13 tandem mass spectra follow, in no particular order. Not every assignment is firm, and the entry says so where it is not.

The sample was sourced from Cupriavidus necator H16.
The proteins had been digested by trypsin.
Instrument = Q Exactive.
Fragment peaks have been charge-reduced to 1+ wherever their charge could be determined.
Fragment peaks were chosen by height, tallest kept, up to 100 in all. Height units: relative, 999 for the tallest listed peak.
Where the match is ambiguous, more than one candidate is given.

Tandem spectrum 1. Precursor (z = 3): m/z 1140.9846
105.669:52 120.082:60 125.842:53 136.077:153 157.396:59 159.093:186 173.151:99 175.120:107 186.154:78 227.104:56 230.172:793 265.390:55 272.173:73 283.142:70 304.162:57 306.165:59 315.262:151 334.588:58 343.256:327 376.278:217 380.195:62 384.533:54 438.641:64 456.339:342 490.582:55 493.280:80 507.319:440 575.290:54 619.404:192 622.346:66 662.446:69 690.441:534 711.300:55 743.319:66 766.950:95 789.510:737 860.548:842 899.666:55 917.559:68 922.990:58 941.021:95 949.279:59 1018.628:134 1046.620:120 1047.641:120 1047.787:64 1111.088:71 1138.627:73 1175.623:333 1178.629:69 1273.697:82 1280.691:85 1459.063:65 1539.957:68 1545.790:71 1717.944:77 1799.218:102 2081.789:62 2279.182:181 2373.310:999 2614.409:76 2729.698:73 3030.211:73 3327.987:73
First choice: [TMT6plex]-LLYAVAWPPQGIYANK[TMT6plex]PINSAADMK[TMT6plex] isolated at M+2, 90%
Peak annotations:
2373.310	y18
860.548	b6
230.172	tag ion
789.510	b5
690.441	b4
507.319	y2
456.339	b2
1175.623	y9
343.256	b1
376.278	y1
619.404	b3
159.093	immonium W
136.077	immonium Y
315.262	a1
1018.628	a7
1046.620	b7
766.950	y10^2
941.021	y13^2
493.280	PPQGI internal
1138.627	y17^2
283.142	PQG internal
662.446	a4
622.346	y3
380.195	PPQG internal

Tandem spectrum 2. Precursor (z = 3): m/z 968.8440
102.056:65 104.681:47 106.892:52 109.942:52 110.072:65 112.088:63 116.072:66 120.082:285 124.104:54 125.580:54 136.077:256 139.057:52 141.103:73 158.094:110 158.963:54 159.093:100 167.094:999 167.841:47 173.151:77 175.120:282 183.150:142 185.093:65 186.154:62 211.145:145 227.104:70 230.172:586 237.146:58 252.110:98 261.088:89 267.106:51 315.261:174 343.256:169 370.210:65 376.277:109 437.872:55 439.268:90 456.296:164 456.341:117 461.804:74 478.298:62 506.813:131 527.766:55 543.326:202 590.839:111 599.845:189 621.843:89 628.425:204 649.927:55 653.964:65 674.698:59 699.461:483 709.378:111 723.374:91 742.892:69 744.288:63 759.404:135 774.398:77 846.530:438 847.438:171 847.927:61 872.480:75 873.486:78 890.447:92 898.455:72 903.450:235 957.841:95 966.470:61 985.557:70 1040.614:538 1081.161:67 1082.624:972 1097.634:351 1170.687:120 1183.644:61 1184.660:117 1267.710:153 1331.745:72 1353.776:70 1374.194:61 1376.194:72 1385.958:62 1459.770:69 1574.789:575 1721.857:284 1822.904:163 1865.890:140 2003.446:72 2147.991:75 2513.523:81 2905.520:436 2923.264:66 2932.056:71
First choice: [TMT6plex]-LLTAAFH[Carbamidomethyl]GTSC[Carbamidomethyl]EFTPLLSESPLAR, 90%
Peak annotations:
1082.624	y10
230.172	tag ion
1574.789	b12
1040.614	b7
699.461	b5
846.530	b6
1097.634	b8
120.082	immonium F
1721.857	b13
175.120	y1
628.425	b4
543.326	y5
599.845	b9^2
315.261	a1
343.256	b1
456.296	y4
1822.904	b14
1267.710	b10-18
211.145	PL internal
183.150	PL-28 internal
759.404	y7
456.341	b2
590.839	b9-18^2
158.094	y1-17
252.110	H[Carbamidomethyl]G internal
723.374	b11^2
439.268	y4-17
873.486	y8 M+1
872.480	y8
1459.770	y13
102.056	immonium E
185.093	SP internal
110.072	immonium H
112.088	immonium R-17

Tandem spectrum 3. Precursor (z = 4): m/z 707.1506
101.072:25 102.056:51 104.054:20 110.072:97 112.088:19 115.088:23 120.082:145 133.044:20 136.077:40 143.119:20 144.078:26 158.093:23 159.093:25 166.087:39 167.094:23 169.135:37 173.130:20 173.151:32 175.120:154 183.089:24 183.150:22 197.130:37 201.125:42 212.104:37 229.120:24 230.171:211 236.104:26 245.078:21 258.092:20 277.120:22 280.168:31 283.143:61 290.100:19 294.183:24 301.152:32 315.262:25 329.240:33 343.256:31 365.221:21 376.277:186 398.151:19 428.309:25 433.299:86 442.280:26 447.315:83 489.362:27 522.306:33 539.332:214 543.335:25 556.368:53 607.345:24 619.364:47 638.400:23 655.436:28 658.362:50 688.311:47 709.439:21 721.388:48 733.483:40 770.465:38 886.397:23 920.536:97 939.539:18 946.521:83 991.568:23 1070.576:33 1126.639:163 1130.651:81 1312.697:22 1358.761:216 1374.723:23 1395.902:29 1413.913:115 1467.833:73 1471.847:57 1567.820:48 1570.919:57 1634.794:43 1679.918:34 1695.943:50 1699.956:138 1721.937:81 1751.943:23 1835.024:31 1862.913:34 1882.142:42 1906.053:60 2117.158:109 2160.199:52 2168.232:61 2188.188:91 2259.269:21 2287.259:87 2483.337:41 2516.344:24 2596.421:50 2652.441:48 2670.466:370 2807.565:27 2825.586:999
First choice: [TMT6plex]-LAEDK[TMT6plex]DLDLVEIAPNAVPPVAR with a sodium ion in place of a proton (+21.982 Da); the site is not settled, 90%
Peak annotations:
2825.586	precursor
1358.761	b8
539.332	y5
230.171	tag ion
175.120	y1
2117.158	b15
920.536	y9
2188.188	b16
2287.259	b17
1130.651	b6
1721.937	b11
1467.833	y14
283.143	APN internal
2168.232	y18
1906.053	b13
1471.847	b9
1570.919	b10
2160.199	a16
102.056	immonium E
1695.943	y16
658.362	b4
2483.337	y21
522.306	y5-17
343.256	b1
1835.024	b12
442.280	y4
315.262	a1
543.335	b3
294.183	VPP internal
638.400	y6
991.568	y10
158.093	y1-17
2259.269	a17
365.221	AVPP internal
709.439	y7
112.088	immonium R-17

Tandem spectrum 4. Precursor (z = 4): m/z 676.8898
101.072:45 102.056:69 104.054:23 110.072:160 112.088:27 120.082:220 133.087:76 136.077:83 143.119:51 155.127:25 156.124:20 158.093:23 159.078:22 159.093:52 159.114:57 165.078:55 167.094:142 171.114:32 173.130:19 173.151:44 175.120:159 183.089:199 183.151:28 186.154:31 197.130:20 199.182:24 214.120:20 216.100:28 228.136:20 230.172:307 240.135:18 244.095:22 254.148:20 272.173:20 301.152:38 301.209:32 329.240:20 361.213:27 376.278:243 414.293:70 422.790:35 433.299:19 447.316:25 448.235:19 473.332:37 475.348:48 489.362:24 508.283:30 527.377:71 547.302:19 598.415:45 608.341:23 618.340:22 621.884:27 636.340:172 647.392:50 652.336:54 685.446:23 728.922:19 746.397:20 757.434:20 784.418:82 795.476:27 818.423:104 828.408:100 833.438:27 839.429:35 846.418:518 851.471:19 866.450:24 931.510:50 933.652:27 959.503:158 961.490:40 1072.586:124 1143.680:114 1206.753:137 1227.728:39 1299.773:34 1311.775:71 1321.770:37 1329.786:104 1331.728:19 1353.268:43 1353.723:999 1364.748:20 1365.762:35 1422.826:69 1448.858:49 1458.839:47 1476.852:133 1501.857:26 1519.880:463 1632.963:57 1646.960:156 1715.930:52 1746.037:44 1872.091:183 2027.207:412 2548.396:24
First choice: [TMT6plex]-M[Oxidation]FQH[Carbamidomethyl]ILLPTDGSELSK[TMT6plex]K[TMT6plex], 75%; alternatively other, 25%
Peak annotations:
846.418	b4
1519.880	y10
230.172	tag ion
376.278	y1
120.082	immonium F
110.072	immonium H
959.503	b5
1206.753	y7
1072.586	b6
818.423	a4
828.408	b4-18
1422.826	y9
102.056	immonium E
1632.963	y11
652.336	b3
931.510	a5
101.072	immonium Q
1746.037	y12
1321.770	y8
1365.762	b9-18
933.652	y4
1501.857	y10-18
104.054	immonium M

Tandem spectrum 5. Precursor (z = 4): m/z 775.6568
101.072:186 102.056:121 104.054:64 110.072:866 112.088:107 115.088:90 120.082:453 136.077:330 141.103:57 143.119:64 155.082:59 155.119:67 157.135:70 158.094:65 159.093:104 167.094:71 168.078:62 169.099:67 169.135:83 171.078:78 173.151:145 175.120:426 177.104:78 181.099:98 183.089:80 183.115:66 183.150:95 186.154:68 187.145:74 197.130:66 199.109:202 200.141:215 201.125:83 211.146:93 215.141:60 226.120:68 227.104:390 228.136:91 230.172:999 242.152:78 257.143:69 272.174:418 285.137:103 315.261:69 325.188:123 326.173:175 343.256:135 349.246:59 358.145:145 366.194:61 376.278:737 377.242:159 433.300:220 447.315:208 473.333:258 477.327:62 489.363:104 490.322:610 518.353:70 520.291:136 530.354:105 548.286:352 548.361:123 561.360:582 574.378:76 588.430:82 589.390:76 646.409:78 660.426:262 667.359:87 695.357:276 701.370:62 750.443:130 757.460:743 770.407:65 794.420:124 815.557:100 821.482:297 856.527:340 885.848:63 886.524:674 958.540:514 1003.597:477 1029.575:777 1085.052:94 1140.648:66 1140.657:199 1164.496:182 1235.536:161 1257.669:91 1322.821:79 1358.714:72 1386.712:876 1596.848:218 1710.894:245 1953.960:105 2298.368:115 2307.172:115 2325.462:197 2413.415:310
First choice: [TMT6plex]-FPYLAHAPMEPLNC[Carbamidomethyl]TLQ[Deamidated]PEVAGGK[TMT6plex], 60%; alternatively [TMT6plex]-FPYLAHAPMEPLN[Deamidated]C[Carbamidomethyl]TLQPEVAGGK[TMT6plex], 20%; alternatively [TMT6plex]-FPYLAHAPMEPLNC[Carbamidomethyl]TLQPEVAGGK[TMT6plex] isolated at M+1, 5%
Peak annotations, taking the likeliest candidate:
230.172	tag ion
1386.712	b10
110.072	immonium H
1029.575	b7
376.278	y1
886.524	y7
490.322	y3
561.360	y4
958.540	b6
120.082	immonium F
227.104	EP internal
136.077	immonium Y
821.482	b5
660.426	y5
1710.894	b13
433.300	y2
1596.848	b12
200.141	LN-28 internal
199.109	EP-28 internal
326.173	PEV internal
377.242	b1
358.145	PME internal
750.443	b4
325.188	PLN internal
102.056	immonium E
1953.960	b15-18
183.150	PL-28 internal
211.146	PL internal
1257.669	b9
228.136	LN internal
187.145	TL-28 internal
1358.714	a10
169.099	AP internal
197.130	TL-18 internal
104.054	immonium M
215.141	TL internal
349.246	a1
141.103	AP-28 internal

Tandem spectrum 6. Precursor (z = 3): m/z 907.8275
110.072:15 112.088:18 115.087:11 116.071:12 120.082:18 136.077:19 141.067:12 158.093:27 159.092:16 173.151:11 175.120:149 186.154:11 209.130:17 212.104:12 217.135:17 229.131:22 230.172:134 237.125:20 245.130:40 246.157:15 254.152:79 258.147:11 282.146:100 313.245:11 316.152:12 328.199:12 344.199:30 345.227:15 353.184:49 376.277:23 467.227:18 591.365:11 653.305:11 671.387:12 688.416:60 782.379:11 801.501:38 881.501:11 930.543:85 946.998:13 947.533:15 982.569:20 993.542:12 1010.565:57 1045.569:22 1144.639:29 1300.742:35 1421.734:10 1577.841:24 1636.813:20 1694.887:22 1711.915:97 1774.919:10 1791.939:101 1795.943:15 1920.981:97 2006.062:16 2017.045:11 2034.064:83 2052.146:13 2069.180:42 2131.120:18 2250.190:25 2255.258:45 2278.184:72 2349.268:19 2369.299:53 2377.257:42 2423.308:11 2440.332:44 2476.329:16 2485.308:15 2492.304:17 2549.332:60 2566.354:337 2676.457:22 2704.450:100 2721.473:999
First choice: [TMT6plex]-MERHSASALALAQFLESHPAVAR, 20%; alternatively [TMT6plex]-IAVGDHILLGGDNMDLALAHVVAR and a sodium ion in place of a proton (+21.982 Da), position not fixed by the fragments, 15%; alternatively other, 65%
Peak annotations, taking the likeliest candidate:
2721.473	precursor
175.120	y1
230.172	tag ion
2377.257	b20
158.093	y1-17
1577.841	b13-18
229.131	y2-17
120.082	immonium F
112.088	immonium R-17
2476.329	b21
345.227	y3
110.072	immonium H
246.157	y2
328.199	y3-17

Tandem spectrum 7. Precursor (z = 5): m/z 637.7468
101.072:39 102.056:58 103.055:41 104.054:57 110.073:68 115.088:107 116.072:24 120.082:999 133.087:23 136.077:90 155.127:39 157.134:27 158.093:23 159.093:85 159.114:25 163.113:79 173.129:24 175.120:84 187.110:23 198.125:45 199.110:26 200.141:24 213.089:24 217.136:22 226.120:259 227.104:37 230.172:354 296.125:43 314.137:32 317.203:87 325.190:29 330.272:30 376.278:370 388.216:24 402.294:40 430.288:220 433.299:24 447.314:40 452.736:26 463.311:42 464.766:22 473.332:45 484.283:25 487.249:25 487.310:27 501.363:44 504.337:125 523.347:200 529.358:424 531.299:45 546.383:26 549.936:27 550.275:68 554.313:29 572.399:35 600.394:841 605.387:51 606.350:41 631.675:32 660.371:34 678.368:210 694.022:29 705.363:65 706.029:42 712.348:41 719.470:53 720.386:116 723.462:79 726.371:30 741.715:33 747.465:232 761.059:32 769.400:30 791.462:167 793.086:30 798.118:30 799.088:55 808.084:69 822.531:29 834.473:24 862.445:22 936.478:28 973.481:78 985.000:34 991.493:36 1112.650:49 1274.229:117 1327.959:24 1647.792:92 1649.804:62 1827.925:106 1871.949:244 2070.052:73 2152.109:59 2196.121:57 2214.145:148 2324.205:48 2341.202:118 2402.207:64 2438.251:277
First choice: [TMT6plex]-SLVAFPQVLEPMNDK[TMT6plex]LDWTQK[TMT6plex] with a calcium ion in place of two protons (+37.947 Da) (unlocalised), 90%
Peak annotations:
120.082	immonium F
600.394	b4
529.358	b3
376.278	y1
230.172	tag ion
2438.251	y16
226.120	PQ internal
1871.949	y11
747.465	b5
430.288	b2
791.462	y4
504.337	y2
2341.202	y15
317.203	b1
159.093	immonium W
705.363	y13^3
102.056	immonium E
2196.121	y14-17
104.054	immonium M
719.470	a5
605.387	y3
198.125	PQ-28 internal
501.363	a3
402.294	a2
101.072	immonium Q
227.104	EP internal
572.399	a4
325.190	PQV internal
936.478	y11^2
487.310	y2-17
199.110	EP-28 internal
862.445	y17^3

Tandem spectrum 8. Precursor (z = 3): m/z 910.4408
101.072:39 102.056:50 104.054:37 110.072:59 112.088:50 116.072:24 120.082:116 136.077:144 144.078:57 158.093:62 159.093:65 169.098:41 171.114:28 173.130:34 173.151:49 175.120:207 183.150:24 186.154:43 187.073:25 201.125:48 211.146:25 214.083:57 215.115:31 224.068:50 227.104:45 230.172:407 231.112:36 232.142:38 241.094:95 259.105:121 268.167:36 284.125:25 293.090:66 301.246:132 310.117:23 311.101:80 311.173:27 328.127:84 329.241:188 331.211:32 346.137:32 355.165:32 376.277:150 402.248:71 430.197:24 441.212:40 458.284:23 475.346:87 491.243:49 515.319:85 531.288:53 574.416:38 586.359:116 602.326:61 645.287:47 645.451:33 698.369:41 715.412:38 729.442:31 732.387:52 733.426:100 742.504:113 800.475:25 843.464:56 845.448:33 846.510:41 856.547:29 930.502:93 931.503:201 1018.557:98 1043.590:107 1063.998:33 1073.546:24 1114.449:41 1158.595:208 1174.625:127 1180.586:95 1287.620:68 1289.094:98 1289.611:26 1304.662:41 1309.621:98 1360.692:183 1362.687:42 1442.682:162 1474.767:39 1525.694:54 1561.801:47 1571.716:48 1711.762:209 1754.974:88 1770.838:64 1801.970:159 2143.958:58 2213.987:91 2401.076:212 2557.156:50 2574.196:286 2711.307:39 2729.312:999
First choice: [TMT6plex]-VWAFLGDGETDEPESLGAIGMAGR plus a sodium ion in place of a proton (+21.982 Da), site not determined, 90%
Peak annotations:
2729.312	precursor
230.172	tag ion
2401.076	y23
1711.762	y17
1158.595	y12
175.120	y1
329.241	b1
1442.682	b11
301.246	a1
120.082	immonium F
586.359	b3
733.426	b4
1018.557	b7
515.319	b2
1287.620	y13
159.093	immonium W
158.093	y1-17
2143.958	y21
1525.694	y15
732.387	y8
112.088	immonium R-17
102.056	immonium E
491.243	y5
1571.716	b12
846.510	b5
715.412	b4-18
232.142	y2
104.054	immonium M
215.115	y2-17

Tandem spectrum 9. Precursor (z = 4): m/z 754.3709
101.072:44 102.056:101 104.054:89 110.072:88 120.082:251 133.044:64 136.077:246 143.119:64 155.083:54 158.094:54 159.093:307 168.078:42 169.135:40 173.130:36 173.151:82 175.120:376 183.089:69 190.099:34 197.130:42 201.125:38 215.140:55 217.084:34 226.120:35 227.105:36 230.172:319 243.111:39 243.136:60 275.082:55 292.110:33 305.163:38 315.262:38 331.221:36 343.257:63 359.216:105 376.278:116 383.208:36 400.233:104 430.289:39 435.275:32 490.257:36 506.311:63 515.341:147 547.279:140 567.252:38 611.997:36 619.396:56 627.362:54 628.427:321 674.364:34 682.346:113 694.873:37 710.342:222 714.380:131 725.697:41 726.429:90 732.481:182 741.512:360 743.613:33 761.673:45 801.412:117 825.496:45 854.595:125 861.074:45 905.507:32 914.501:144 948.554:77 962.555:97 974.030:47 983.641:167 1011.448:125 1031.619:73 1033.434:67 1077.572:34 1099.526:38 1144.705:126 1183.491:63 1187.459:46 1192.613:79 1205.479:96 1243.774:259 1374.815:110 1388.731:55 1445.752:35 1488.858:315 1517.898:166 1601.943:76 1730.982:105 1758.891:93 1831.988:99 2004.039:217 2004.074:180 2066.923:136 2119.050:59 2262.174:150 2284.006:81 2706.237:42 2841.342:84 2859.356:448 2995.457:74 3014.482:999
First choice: [TMT6plex]-EMGYWDGDYEPK[TMT6plex]DTDLLALFR plus a sodium ion in place of a proton (+21.982 Da), site not determined, 90%
Peak annotations:
3014.482	precursor
175.120	y1
230.172	tag ion
159.093	immonium W
120.082	immonium F
136.077	immonium Y
710.342	b4
2004.039	y15
732.481	y6
1517.898	y11
547.279	b3
2066.923	b13
1011.448	b6
682.346	a4
359.216	b1
102.056	immonium E
1831.988	y13
104.054	immonium M
948.554	y8
506.311	y4
1183.491	b8
2119.050	y16
619.396	y5
158.094	y1-17
305.163	y2-17
490.257	b2
331.221	a1
435.275	y3

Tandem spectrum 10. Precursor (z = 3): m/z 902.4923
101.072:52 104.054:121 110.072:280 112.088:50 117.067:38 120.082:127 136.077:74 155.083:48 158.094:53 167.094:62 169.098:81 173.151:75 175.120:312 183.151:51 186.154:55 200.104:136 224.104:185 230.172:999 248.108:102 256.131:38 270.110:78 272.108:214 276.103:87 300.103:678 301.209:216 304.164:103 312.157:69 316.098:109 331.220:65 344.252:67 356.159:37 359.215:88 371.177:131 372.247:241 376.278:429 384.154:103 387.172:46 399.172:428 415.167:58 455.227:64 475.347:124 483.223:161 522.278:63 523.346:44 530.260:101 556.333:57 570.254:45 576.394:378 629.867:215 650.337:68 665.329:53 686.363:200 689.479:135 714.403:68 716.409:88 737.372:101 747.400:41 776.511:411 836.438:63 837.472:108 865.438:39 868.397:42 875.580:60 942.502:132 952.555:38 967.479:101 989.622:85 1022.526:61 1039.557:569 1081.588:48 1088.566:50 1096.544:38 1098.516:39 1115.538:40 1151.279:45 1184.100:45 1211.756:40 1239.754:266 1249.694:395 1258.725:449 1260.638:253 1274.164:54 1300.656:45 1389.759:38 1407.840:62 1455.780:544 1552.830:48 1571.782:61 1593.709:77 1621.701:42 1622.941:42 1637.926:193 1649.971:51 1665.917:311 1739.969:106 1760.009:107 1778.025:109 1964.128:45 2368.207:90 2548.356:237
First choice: [TMT6plex]-EYQSVMMK[TMT6plex]PLPPEASAALQR isolated at M+1, 99%
Peak annotations:
230.172	tag ion
1039.557	y10
1455.780	b8
1249.694	y12
175.120	y1
1665.917	b10
1637.926	a10
942.502	y9
104.054	immonium M
967.479	b6
737.372	b4
716.409	y7
359.215	b1
136.077	immonium Y
650.337	b3
331.220	a1
836.438	b5
522.278	b2
1022.526	y10-17
158.094	y1-17
101.072	immonium Q
112.088	immonium R-17
1552.830	b9
1098.516	b7

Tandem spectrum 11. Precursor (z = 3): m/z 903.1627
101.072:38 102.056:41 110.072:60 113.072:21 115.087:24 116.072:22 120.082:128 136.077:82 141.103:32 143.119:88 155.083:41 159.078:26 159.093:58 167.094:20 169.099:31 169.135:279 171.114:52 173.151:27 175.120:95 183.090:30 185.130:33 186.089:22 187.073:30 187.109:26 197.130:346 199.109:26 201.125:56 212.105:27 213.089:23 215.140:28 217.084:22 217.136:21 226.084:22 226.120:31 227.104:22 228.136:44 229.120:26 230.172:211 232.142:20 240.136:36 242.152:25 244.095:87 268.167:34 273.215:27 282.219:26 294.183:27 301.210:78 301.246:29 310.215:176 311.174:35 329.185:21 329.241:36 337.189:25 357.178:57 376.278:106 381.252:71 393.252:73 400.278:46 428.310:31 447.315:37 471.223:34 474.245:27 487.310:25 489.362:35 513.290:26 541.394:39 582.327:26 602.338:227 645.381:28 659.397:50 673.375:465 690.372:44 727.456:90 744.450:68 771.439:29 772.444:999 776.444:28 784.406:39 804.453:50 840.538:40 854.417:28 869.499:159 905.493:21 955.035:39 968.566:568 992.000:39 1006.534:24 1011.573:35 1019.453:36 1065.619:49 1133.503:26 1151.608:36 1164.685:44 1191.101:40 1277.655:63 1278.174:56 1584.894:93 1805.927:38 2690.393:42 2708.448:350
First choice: [TMT6plex]-AVSDAVPVPVIASGGVGGLQDLADGIT, 90%
Peak annotations:
772.444	b6
968.566	b8
673.375	b5
602.338	b4
230.172	tag ion
310.215	PVI internal
869.499	b7
244.095	ADG internal
301.210	b1
393.252	VPVP internal
381.252	PVIA internal
744.450	a6
357.178	LQD internal
1065.619	b9
400.278	b2
228.136	GGL internal
1164.685	b10
102.056	y1-18
101.072	immonium Q
268.167	AVP internal
215.140	y2-18
645.381	a5
294.183	PVP internal
273.215	a1
487.310	b3
329.185	IASG internal

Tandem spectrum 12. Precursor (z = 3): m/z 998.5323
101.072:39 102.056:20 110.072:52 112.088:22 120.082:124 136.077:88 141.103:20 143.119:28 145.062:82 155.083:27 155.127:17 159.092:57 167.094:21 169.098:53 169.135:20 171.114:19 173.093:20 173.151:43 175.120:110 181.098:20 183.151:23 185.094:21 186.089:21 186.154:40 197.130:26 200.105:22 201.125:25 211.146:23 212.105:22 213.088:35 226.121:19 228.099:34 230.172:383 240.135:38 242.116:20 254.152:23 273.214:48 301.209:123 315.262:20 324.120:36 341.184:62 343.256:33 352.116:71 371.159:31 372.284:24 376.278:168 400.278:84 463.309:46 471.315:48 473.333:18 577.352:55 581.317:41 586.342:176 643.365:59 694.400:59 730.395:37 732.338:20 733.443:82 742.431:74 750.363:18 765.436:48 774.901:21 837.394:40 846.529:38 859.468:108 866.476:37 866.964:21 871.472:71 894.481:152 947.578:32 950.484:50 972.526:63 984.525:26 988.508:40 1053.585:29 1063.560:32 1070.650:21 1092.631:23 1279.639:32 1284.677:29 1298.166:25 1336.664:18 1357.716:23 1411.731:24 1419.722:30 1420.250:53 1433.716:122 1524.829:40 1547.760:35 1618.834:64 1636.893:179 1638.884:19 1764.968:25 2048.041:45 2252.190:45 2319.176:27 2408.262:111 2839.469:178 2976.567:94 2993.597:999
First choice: [TMT6plex]-AVADGVETVSAQPAAIWETLGVNSK[TMT6plex] with a sodium ion in place of a proton (+21.982 Da); the site is not settled, 90%
Peak annotations:
2993.597	precursor
230.172	tag ion
1636.893	y13
586.342	b4
376.278	y1
301.209	b1
2408.262	y21
400.278	b2
733.443	y5
742.431	b6
871.472	b7
972.526	b8
643.365	b5
159.092	immonium W
577.352	y3
273.214	a1
471.315	b3
463.309	y2
2252.190	y19
101.072	immonium Q
240.135	PAA internal
846.529	y6
947.578	y7
1053.585	b9-18
1284.677	y9
1764.968	y14
372.284	a2
1357.716	b12
102.056	immonium E

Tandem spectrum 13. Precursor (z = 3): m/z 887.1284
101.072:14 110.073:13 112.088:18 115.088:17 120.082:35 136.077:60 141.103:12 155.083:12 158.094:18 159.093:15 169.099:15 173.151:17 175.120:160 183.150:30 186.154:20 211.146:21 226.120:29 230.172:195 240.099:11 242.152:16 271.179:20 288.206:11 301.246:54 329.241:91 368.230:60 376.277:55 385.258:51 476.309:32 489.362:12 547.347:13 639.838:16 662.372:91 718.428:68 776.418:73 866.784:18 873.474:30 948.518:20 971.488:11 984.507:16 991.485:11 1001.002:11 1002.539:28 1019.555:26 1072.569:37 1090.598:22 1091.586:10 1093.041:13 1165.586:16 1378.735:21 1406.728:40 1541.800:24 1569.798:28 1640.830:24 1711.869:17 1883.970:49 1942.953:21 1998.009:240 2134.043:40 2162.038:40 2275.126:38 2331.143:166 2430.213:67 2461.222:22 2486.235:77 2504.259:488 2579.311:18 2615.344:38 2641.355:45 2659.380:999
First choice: not identified